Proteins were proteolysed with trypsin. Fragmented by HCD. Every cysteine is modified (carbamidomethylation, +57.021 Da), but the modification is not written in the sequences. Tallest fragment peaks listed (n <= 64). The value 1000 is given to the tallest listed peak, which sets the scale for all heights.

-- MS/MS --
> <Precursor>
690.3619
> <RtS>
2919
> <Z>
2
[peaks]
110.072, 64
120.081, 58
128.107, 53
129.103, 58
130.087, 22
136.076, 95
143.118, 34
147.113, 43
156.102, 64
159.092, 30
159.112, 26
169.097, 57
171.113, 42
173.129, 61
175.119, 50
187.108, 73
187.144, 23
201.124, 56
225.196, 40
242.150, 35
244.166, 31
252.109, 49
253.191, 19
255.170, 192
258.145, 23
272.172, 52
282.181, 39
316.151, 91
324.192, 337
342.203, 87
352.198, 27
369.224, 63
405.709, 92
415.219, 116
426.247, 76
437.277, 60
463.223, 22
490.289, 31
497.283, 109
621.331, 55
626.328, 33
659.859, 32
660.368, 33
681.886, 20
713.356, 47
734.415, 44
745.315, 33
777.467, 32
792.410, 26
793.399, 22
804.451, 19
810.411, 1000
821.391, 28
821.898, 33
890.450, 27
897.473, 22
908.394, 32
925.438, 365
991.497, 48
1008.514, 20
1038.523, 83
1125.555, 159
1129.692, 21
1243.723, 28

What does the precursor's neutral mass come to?
Take the m/z, subtract 1.00728, multiply what remains by 2, and you get 1378.709 Da.

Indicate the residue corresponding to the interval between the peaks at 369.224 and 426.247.
Taking the difference yields 57.023, in agreement with glycine (G), residue mass 57.021.

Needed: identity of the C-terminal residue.
R = arginine.

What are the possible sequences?
1. (ac)-IVSLDPSEAGPPR (confidence 99%)

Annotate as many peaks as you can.
810.411 = y8 | 925.438 = y9 | 324.192 = b3-18 | 255.170 = b2 | 1125.555 = y11 | 415.219 = internal VSLD | 497.283 = y5 | 405.709 = y8^2+ | 316.151 = internal SLD | 342.203 = b3 | 1038.523 = y10 | 426.247 = y4 | 187.108 = internal VS | 156.102 = b1 | 369.224 = y3 | 173.129 = internal SL-28 | 437.277 = b4-18 | 169.097 = internal VS-18 | 201.124 = internal SL | 128.107 = a1 | 272.172 = y2 | 175.119 = y1 | 713.356 = y7 | 626.328 = y6 | 352.198 = y3-17 | 159.112 = internal VS-28 | 463.223 = y9^2+